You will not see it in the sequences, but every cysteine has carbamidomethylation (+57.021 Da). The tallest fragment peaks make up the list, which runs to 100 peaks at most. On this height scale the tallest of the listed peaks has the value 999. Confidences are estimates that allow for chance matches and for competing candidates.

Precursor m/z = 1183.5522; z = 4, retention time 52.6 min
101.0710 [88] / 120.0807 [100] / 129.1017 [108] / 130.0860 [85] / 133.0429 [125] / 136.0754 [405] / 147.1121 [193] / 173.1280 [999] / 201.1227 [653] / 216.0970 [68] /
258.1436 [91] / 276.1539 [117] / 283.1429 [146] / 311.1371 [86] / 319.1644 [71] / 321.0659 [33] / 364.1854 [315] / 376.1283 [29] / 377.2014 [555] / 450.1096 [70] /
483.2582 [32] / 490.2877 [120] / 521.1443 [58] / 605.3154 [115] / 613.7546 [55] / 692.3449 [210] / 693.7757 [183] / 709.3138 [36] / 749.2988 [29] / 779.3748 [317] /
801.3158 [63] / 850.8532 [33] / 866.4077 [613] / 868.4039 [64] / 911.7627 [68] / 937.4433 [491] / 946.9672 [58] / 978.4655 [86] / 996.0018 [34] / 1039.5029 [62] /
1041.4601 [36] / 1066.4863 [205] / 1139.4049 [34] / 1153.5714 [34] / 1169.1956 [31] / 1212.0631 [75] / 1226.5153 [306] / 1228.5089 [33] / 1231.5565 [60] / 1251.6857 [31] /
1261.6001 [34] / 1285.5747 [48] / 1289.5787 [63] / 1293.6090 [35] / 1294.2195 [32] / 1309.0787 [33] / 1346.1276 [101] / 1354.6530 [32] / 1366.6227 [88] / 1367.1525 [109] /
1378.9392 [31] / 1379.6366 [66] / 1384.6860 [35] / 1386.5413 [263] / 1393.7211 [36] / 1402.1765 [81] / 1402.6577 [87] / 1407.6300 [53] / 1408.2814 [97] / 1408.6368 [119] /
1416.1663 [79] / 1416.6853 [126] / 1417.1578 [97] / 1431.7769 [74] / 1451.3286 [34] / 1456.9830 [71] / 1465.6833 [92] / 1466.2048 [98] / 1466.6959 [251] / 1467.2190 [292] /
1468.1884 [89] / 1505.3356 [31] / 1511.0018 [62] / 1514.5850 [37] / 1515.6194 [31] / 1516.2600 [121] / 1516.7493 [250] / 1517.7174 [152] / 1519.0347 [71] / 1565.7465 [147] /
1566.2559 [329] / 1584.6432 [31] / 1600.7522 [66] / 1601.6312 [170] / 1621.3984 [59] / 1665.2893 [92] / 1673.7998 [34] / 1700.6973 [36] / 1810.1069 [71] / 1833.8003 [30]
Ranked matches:
1. TVYFSEQWVSSLNEREQELHNLLEVVSQCCEASSSDITEK (confident, 99%)
Monoisotopic mass: 4730.1752 Da | Matched intensity: 67% | Protein match: Kinesin-like protein KIF11 (KIF11, P52732) | Position in protein: 826-865 | Residues whose order the peaks leave open: T1-V2, S5-W8, V9-E16, Q17-L23
Marked peaks:
- a2, 173.1280
- b2, 201.1227
- y8, 866.4077
- y3, 377.2014
- y9, 937.4433
- Y immonium, 136.0754
- y7, 779.3748
- b3, 364.1854
- y11, 1226.5153
- y12, 1386.5413
- b24²⁺, 1466.6959
- y6, 692.3449
- y10, 1066.4863
- y1, 147.1121
- y12²⁺, 693.7757
- y14, 1601.6312
- int. YF-CO, 283.1429
- C(cam) immonium, 133.0429
- y4, 490.2877
- y2, 276.1539
- y5, 605.3154
- y1-H2O, 129.1017
- F immonium, 120.0807
- y2-H2O, 258.1436
- Q immonium, 101.0710
- b16²⁺, 978.4655
- int. YF, 311.1371
- y1-NH3, 130.0860
- b23²⁺, 1402.1765
- int. CCE, 450.1096
- int. SQ, 216.0970
- y24-H2O²⁺, 1379.6366
- b27-NH3²⁺, 1600.7522
- y14²⁺, 801.3158
- y38³⁺, 1511.0018
- int. CCEA, 521.1443
- y11²⁺, 613.7546
- y36³⁺, 1407.6300
- y13, 1514.5850
- b6-H2O, 709.3138
- y15, 1700.6973
- b8, 1041.4601
- int. CC, 321.0659
- y15²⁺, 850.8532
- int. SQC, 376.1283
- y13-NH3²⁺, 749.2988

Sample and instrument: The sample originates from Homo sapiens. Sample details: strain: HEK293; material: cells; extract: anti-FLAG immunoprecipitate. The peptides result from digestion with trypsin. Peptides were fragmented with HCD.